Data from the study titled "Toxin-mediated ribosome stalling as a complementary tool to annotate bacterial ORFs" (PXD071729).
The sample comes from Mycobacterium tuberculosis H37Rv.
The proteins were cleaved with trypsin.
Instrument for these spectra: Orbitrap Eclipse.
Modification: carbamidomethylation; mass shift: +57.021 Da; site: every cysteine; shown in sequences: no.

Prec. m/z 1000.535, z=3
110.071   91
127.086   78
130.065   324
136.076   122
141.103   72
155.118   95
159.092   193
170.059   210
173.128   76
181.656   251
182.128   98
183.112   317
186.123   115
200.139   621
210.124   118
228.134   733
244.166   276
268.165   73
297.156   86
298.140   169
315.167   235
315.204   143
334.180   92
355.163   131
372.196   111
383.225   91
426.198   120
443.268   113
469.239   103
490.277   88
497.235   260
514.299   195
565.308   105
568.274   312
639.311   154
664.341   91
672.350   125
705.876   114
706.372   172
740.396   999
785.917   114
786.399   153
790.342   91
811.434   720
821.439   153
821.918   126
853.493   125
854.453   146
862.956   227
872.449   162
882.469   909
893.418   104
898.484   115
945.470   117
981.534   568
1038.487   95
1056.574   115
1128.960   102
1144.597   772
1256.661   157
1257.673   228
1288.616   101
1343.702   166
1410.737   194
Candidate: NLSPTAIRPSYGLAEATLYVAAPEAGAAPK - 99%
PTMs: none
Formula: C135H215N35O42
Theoretical neutral mass: 2998.5764 Da
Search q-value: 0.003
From protein: Long-chain-fatty-acid--AMP ligase FadD26 (fadD26, P9WQ43)
Location: 319-348
Neutral mass: 2998.583 Da
Order not shown by the fragments: N1-L2, P4-R8, P9-G12, L13-E15, T17-L18, P23-E24, G26-A27, P29-K30
Interpreted peaks:
| m/z | ion |
|---|---|
| 136.076 | immonium Y |
| 200.139 | a2 |
| 210.124 | b2-H2O |
| 228.134 | b2 |
| 244.166 | y2 |
| 297.156 | b3-H2O |
| 298.140 | b3-NH3 |
| 315.167 | b3 |
| 315.204 | y3 |
| 355.163 | internal-PEAG |
| 426.198 | internal-PEAGA |
| 443.268 | y5 |
| 497.235 | internal-PEAGAA |
| 514.299 | y6 |
| 740.396 | y8 |
| 785.917 | b15^2 |
| 811.434 | y9 |
| 821.439 | b16^2 |
| 853.493 | b8 |
| 862.956 | b17-H2O^2 |
| 882.469 | y10 |
| 981.534 | y11 |
| 1144.597 | y12 |
| 1257.673 | b12 |